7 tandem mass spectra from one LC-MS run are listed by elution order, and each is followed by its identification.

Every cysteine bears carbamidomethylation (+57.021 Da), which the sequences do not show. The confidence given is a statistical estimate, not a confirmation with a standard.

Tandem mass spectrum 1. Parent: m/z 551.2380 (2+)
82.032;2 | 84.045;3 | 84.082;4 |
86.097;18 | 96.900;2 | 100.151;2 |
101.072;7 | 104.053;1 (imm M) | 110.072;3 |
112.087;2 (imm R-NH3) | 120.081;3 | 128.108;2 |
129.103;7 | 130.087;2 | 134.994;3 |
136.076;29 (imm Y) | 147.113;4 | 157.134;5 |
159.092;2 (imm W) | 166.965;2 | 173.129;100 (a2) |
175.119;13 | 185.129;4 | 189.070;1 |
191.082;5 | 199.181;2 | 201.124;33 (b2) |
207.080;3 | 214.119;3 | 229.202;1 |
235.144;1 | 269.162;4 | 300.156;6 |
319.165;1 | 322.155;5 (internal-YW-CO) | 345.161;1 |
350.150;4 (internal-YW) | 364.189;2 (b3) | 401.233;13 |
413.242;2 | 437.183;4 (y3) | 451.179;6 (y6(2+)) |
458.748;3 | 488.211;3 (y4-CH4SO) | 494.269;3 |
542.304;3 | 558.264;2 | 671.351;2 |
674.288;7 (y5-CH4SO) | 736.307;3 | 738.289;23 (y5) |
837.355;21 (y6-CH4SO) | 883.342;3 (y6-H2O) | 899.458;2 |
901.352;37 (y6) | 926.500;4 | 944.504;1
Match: TVYWDRDM(+15.99) (confidence 0.90)
Modified residues: oxidation on M8
Precursor mass error: +1.6 ppm

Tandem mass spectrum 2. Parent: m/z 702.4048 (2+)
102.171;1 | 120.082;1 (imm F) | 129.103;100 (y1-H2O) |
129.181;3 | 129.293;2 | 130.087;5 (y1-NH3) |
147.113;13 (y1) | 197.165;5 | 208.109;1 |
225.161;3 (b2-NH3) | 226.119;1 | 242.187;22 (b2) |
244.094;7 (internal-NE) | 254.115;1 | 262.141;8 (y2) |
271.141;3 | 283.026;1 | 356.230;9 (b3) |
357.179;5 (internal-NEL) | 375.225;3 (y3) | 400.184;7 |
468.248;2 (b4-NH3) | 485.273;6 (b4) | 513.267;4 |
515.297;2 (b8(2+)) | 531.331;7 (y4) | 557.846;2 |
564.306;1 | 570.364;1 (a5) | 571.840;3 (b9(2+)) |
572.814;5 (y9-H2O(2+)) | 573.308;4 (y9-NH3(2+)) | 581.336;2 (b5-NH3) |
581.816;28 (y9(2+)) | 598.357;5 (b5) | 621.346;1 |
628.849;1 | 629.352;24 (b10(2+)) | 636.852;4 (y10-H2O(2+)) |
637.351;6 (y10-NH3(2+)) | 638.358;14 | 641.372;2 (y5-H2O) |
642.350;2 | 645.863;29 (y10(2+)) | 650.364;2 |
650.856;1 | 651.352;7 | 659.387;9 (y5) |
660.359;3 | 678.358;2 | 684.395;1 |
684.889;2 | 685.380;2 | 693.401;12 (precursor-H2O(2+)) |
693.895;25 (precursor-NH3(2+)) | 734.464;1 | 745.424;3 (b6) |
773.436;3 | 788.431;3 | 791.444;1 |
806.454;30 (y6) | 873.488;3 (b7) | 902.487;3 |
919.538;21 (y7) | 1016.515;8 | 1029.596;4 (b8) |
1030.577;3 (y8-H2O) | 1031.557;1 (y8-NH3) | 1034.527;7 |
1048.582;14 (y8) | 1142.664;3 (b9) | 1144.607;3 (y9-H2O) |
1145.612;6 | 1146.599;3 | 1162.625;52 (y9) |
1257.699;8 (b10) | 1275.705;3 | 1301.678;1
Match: LKNELFQRLDK (confidence 0.99)
Modified residues: none
Precursor mass error: +1.3 ppm

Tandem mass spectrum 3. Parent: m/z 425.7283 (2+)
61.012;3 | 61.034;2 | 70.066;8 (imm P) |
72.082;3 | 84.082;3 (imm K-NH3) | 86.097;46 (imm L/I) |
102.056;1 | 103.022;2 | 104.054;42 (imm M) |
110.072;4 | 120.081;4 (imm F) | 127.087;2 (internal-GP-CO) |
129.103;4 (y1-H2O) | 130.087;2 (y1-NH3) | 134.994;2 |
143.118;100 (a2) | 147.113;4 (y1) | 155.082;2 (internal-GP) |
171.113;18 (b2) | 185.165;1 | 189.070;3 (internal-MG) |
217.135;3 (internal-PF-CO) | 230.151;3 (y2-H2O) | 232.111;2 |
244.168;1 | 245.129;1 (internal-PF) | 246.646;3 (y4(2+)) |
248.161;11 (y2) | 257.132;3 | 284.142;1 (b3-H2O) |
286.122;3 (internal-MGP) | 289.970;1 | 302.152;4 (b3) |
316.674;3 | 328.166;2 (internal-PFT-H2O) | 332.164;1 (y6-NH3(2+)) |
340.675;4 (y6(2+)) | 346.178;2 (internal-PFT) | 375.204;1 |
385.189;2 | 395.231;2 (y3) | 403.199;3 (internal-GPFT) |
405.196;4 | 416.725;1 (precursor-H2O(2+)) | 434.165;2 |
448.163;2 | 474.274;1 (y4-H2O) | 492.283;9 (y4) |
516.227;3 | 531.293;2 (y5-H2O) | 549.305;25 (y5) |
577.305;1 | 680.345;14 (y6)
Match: GLMGPFTK (confidence 0.99)
Modified residues: none
Precursor mass error: +0.2 ppm

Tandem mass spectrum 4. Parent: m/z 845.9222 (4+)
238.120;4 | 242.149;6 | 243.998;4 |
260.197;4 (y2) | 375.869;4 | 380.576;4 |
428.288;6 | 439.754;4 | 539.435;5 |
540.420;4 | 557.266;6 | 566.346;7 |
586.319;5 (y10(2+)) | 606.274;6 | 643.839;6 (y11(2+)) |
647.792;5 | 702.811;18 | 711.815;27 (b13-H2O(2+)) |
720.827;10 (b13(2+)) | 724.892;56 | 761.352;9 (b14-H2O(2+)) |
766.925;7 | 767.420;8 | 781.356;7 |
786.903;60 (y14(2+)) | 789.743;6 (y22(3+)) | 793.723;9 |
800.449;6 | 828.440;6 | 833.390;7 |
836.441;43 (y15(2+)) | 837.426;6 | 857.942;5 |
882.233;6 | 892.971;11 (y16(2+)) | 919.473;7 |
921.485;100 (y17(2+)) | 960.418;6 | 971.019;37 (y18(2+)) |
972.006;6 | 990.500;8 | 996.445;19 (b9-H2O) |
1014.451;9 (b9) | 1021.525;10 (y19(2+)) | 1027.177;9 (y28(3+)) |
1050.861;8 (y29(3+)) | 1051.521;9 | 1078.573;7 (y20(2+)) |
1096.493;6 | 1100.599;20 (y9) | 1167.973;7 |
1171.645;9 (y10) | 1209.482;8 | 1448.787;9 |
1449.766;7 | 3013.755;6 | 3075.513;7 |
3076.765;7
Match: ETAEQDRPSPNNTVGLVGQTDAPEVTREELK (confidence 0.90)
Modified residues: none
Precursor mass error: +3.1 ppm

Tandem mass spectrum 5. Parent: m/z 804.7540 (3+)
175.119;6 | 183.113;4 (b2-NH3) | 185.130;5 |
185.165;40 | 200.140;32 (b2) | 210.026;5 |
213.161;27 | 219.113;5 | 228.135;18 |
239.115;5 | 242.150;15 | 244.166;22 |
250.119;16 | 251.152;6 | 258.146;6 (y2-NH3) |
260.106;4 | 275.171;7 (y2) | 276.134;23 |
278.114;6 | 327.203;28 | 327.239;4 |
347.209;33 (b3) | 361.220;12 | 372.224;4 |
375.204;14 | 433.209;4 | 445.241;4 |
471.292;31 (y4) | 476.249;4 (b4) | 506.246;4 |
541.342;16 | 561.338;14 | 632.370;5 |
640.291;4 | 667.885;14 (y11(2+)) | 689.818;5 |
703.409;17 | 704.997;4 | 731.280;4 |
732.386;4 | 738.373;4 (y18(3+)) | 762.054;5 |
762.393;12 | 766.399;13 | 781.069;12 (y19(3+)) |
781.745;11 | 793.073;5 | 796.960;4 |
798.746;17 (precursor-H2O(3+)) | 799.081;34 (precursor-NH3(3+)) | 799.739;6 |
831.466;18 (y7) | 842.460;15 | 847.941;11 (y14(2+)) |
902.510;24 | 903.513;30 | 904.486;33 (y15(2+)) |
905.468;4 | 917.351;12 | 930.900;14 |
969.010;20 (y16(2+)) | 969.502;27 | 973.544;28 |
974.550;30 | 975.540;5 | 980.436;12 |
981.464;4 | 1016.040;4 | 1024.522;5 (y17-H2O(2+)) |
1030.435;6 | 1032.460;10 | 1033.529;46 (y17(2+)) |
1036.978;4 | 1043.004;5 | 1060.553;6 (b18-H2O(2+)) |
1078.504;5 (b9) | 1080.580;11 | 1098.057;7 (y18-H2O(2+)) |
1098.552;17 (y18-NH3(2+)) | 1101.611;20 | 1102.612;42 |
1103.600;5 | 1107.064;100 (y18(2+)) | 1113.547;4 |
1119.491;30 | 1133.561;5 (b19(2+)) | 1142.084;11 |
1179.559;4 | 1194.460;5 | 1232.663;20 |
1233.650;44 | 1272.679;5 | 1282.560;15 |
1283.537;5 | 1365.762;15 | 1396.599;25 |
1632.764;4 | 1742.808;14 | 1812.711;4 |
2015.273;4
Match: AKFEELNMDLFRSTMKPVQK (confidence 0.99)
Modified residues: none
Precursor mass error: +2.5 ppm

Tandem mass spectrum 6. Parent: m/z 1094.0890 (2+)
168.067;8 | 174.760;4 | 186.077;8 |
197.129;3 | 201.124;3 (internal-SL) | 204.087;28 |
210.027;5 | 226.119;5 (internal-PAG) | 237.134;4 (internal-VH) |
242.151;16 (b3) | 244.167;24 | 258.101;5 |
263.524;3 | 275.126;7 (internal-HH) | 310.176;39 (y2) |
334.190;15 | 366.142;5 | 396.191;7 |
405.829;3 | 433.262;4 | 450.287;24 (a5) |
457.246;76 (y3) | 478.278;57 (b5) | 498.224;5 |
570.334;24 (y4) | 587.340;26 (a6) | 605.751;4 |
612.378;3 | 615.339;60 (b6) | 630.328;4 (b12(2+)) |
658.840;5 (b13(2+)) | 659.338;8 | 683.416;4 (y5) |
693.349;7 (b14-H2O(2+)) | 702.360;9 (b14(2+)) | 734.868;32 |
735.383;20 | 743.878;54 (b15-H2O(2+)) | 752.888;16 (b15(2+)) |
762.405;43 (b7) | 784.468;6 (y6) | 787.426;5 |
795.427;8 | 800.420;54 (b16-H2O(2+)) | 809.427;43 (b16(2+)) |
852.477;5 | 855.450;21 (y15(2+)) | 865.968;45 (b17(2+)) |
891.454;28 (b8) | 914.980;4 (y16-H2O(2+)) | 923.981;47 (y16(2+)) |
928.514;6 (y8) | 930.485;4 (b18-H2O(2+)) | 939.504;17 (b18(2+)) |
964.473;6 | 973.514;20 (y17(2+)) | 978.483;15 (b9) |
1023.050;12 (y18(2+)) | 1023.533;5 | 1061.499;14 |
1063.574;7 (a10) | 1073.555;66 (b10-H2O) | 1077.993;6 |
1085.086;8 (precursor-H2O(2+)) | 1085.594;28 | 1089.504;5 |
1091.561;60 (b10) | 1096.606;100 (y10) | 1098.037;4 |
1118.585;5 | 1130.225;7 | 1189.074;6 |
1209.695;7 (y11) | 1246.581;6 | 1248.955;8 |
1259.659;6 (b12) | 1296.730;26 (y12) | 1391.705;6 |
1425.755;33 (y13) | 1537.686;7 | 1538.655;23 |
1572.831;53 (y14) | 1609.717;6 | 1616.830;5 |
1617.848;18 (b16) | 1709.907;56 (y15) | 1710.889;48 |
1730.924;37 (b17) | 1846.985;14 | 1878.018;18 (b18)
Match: AAVVHHFESLPAGSTLIFYK (confidence 0.99)
Modified residues: none
Precursor mass error: +5.0 ppm

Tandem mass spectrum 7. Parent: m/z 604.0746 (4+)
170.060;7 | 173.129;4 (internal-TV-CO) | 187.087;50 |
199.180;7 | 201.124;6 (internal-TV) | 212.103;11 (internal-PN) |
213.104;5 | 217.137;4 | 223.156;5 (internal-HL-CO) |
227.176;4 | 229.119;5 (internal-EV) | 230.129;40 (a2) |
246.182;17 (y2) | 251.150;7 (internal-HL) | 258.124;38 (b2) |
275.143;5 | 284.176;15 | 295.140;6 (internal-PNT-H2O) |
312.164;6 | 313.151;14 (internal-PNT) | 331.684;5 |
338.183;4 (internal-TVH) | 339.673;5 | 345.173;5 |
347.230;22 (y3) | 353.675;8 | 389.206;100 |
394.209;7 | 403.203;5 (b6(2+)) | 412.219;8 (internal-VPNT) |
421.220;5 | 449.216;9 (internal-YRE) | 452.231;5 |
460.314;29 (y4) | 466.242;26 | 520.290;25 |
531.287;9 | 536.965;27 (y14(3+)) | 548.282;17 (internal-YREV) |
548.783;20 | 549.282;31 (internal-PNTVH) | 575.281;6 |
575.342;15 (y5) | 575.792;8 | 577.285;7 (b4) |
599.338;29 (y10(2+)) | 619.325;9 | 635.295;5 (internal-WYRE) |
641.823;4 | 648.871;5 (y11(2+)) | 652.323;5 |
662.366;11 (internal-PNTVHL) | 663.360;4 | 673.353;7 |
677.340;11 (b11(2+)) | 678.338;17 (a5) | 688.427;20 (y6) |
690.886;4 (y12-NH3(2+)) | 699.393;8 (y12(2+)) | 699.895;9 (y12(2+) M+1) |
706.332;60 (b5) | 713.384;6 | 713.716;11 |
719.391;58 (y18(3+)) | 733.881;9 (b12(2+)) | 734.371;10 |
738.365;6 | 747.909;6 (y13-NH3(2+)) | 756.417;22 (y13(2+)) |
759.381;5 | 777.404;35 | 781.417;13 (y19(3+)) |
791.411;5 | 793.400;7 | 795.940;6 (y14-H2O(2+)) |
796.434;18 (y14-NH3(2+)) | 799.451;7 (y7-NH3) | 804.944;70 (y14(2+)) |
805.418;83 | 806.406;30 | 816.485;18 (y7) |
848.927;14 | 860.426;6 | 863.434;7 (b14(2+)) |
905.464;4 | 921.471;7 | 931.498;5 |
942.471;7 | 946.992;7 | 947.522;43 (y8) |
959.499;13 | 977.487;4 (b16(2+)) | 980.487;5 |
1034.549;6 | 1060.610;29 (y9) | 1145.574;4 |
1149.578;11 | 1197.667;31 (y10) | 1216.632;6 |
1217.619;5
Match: AWYREVPNTVHLMQLDITVK (confidence 0.99)
Modified residues: none
Precursor mass error: +2.9 ppm

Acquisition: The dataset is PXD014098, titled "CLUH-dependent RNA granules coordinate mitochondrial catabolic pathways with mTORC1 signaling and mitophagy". The sample derives from Mus musculus. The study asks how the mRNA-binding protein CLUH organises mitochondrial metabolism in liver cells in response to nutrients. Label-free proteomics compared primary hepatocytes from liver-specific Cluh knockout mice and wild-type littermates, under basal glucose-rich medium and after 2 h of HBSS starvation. Recorded for this sample: material: primary hepatocytes; genotype: liver-specific Cluh knockout. Proteins were cut into peptides with trypsin. The instrument in this experiment was Q Exactive; ions were fragmented by HCD.